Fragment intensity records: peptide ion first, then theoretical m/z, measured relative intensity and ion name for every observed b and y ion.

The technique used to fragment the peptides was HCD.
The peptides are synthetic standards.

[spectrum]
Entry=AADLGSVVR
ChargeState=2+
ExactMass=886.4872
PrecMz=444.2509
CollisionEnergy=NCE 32
mass/charge height Annotation
143.081 300 b(2)+
175.119 300 y(1)+
258.108 509 b(3)+
274.187 30 y(2)+
373.256 50 y(3)+
460.288 150 y(4)+
517.309 999 y(5)+
630.393 400 y(6)+
745.420 569 y(7)+
816.457 80 y(8)+

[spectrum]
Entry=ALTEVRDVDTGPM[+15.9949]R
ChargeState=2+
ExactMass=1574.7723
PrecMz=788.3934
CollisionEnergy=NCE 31
mass/charge height Annotation
175.119 70 y(1)+
185.128 30 b(2)+
286.176 30 b(3)+
415.219 30 b(4)+
476.229 20 y(4)+
514.287 90 b(5)+
577.276 569 y(5)+
581.288 150 y(10)++
670.388 40 b(6)+
692.303 30 y(6)+
785.415 140 b(7)+
791.372 70 y(7)+
884.484 20 b(8)+
906.399 30 y(8)+
999.511 999 b(9)+
1100.558 30 b(10)+
1157.580 80 b(11)+

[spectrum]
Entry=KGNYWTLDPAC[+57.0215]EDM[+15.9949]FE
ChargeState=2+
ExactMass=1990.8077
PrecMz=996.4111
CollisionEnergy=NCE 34
mass/charge height Annotation
148.060 150 y(1)+
186.124 50 b(2)+
295.129 450 y(2)+
300.167 120 b(3)+
442.164 150 y(3)+
463.230 210 b(4)+
538.264 70 b(9)++
557.191 40 y(4)+
573.783 30 b(10)++
649.309 320 b(5)+
653.798 20 b(11)++
718.319 30 b(12)++
750.357 180 b(6)+
775.833 20 b(13)++
846.264 60 y(6)+
863.441 370 b(7)+
978.468 999 b(8)+
1014.354 240 y(8)+
1146.558 290 b(10)+
1306.589 50 b(11)+
1435.631 20 b(12)+

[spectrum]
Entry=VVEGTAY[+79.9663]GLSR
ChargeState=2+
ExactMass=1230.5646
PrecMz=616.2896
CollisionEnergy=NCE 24
mass/charge height Annotation
175.119 50 y(1)+
199.144 939 b(2)+
262.151 120 y(2)+
328.187 250 b(3)+
373.665 40 y(6)++
375.235 20 y(3)+
385.208 60 b(4)+
424.189 70 y(7)++
432.257 260 y(4)+
452.700 30 y(8)++
486.256 70 b(5)+
517.221 769 y(9)++
557.293 50 b(6)+
566.755 250 y(10)++
675.286 330 y(5)+
746.323 410 y(6)+
800.323 40 b(7)+
847.371 250 y(7)+
904.392 819 y(8)+
970.428 20 b(9)+
1033.435 999 y(9)+
1132.503 40 y(10)+

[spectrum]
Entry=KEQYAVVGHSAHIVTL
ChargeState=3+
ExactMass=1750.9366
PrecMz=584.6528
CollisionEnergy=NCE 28
mass/charge height Annotation
132.102 80 y(1)+
233.150 569 y(2)+
310.656 20 b(5)++
332.218 40 y(3)+
386.203 10 b(3)+
439.248 10 y(8)++
467.759 20 y(9)++
506.764 30 b(9)++
517.293 20 y(10)++
549.267 20 b(4)+
550.280 20 b(10)++
585.799 40 b(11)++
620.304 40 b(5)+
654.328 999 b(12)++
710.870 500 b(13)++
719.372 90 b(6)+
740.430 20 y(7)+
747.907 10 y(14)++
760.404 509 b(14)++
810.928 50 b(15)++
812.428 30 y(15)++
818.441 40 b(7)+
875.462 30 b(8)+
934.510 30 y(9)+
1170.590 20 b(11)+